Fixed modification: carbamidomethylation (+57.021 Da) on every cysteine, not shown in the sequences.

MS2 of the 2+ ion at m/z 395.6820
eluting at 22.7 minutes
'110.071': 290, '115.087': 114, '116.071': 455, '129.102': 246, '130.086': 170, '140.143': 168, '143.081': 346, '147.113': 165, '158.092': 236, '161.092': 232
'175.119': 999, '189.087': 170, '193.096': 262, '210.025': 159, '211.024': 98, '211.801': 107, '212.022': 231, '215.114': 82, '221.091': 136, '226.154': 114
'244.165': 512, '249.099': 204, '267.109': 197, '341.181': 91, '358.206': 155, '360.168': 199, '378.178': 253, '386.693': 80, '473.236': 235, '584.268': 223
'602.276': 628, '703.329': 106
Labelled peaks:
mz,ion
129.102,y1-H2O
130.086,y1-NH3
147.113,y1
161.092,a2
189.087,b2
226.154,y2-H2O
244.165,y2
341.181,y3-NH3
358.206,y3
473.236,y4
584.268,y5-H2O
602.276,y5
703.329,y6
Ranking:
1. STEDNPK | 99%
Modified residues: none
Chemical formula: C31H51N9O15
Monoisotopic mass: 789.3505 Da
Error: -1.3 ppm
Explained intensity: 40%
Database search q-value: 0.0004

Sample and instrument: The protein sample was treated with trypsin for digestion. Instrument: Q Exactive, HCD.